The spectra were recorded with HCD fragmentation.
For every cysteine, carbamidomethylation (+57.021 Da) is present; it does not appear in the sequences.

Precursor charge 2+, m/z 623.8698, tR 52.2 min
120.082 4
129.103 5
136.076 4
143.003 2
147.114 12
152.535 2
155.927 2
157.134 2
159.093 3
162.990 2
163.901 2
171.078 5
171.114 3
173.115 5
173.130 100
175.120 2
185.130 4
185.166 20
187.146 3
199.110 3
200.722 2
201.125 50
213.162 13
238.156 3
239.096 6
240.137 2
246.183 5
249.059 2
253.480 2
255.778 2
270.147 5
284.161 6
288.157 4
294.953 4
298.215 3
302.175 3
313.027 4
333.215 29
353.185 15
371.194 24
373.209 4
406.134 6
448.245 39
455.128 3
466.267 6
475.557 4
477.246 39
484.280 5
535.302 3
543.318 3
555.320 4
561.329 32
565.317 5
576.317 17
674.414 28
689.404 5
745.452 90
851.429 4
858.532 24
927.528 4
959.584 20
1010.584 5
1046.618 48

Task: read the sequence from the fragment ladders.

The 2+ precursor ion, m/z 623.8698, has neutral mass 1245.725 Da.

Series: y; read from: C-terminus; start: water plus a proton (19.018):
y1 147.114: +128.096 = K
y2 246.183: +99.069 = V
y3 333.215: +87.032 = S
y4 448.245: +115.030 = a gap consistent with D
y5 561.329: +113.084 = L/I
y6 674.414: +113.085 = L/I
y7 745.452: +71.038 = A
y8 858.532: +113.080 = L/I
y9 959.584: +101.052 = T
y10 1046.618: +87.034 = S
How far from the last y ion to MH+? 200.11 = a mass that would fit L/I + S, or T + V

The b series is read from the N-terminus and starts from a proton (1.007):
b2 201.125: +200.118 = a mass that would fit L/I + S, or T + V
b3 288.157: +87.032 = S

Putting the steps together: [200.118 Da]STLALL[115.030 Da]SVK. This is not a full sequence. I and L are not distinguished.

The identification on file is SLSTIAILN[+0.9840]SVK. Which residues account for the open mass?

200.118 Da is SL, whose residues add up to 200.116.
115.030 Da is N[+0.9840], whose residues add up to 115.027.
The peptide's calculated mass is 1245.718 Da.

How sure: 0.99
Peaks accounted for:
| m/z | ion |
|---|---|
| 173.130 | a2 |
| 745.452 | y7 |
| 201.125 | b2 |
| 1046.618 | y10 |
| 448.245 | y4 |
| 561.329 | y5 |
| 333.215 | y3 |
| 674.414 | y6 |
| 371.194 | b4-H2O |
| 858.532 | y8 |
| 959.584 | y9 |
| 147.114 | y1 |
| 284.161 | internal LST-H2O |
| 484.280 | b5-H2O |
| 246.183 | y2 |
| 270.147 | b3-H2O |
| 129.103 | y1-H2O |
| 185.130 | internal IA |
| 288.157 | b3 |
| 555.320 | b6-H2O |
| 373.209 | internal STIA |
| 543.318 | y5-H2O |
| 302.175 | internal LST |
| 298.215 | internal IAI |
| 157.134 | internal IA-CO |